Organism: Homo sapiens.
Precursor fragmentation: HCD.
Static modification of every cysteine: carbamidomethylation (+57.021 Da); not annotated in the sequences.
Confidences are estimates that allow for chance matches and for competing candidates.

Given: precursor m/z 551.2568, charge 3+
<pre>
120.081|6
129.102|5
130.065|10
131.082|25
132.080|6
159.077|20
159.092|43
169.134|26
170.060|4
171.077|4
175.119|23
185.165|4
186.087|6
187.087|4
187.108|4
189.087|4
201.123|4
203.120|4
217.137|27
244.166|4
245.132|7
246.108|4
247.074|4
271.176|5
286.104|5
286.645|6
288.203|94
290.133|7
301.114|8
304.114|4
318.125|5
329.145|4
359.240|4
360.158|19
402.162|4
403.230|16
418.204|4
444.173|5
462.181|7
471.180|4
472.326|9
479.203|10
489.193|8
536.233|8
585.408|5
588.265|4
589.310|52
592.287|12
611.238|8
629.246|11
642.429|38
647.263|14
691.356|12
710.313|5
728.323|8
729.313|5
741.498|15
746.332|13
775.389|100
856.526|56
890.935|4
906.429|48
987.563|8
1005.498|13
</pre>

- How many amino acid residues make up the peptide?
  It has 14 residues.

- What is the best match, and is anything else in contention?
  SASTDGQVMWWDIR
Confidence: near certain, 99%

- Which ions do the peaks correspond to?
  - 175.119: y1 +R
- 288.203: y2 +I
- 403.230: y3 +D
- 589.310: y4 +W
- 775.389: y5 +W
- 906.429: y6 +M
- 1005.498: y7 +V
- 159.077: b2 +SA
- 246.108: b3 +S
- 462.181: b5 +TD
- 647.263: b7 +GQ
- 746.332: b8 +V
- 271.176: y2-NH3
- 286.645: y4-NH3²⁺
- 329.145: b4-H2O
- 444.173: b5-H2O
- 728.323: b8-H2O
- 729.313: b8-NH3
- 131.082: a2
- 171.077: int ST-H2O
- 186.087: int GQ
- 189.087: int ST
- 286.104: int STD-H2O
- 290.133: int MW-CO
- 301.114: int DGQ
- 304.114: int STD
- 318.125: int MW
- 402.162: int TDGQ
- 159.092: W immonium

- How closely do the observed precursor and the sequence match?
  Taking 551.2560 as the calculated m/z, the error equals +1.5 ppm.

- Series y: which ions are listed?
  y1, y2, y3, y4, y5, y6 and y7.